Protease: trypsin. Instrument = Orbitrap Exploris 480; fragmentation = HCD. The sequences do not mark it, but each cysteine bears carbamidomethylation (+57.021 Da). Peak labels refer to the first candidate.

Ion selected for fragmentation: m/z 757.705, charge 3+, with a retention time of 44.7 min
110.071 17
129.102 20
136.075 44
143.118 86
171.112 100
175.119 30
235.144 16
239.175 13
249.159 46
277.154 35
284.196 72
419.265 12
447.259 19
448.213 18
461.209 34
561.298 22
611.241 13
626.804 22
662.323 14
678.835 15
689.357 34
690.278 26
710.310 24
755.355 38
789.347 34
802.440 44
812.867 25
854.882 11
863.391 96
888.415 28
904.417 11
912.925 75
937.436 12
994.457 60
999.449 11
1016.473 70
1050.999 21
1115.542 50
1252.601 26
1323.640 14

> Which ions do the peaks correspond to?
171.112 -> b2; 863.391 -> y16 2+; 143.118 -> a2; 912.925 -> y17 2+; 284.196 -> b3; 1016.473 -> y9; 994.457 -> y18 2+; 1115.542 -> y10; 249.159 -> internal LY-CO; 136.075 -> immonium Y; 755.355 -> y14 2+; 277.154 -> internal LY; 461.209 -> y4; 789.347 -> y7; 175.119 -> y1; 888.415 -> y8; 1252.601 -> y11; 690.278 -> y6; 812.867 -> y15 2+; 626.804 -> y11 2+; 1050.999 -> y19 2+; 447.259 -> b4; 110.071 -> immonium H; 662.323 -> y12 2+; 1323.640 -> y12; 419.265 -> a4; 854.882 -> y16-NH3 2+; 999.449 -> y9-NH3; 904.417 -> y17-NH3 2+

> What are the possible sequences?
{"AVLYVTDGEAHVQVVNDNGDR": "99%"}

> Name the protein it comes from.
Cruciferin BnC1 (BnC1, P33523, Brassica napus), residues 370 to 390 (other genes whose proteins hold it: 7).

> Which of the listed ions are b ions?
b2, b3 and b4.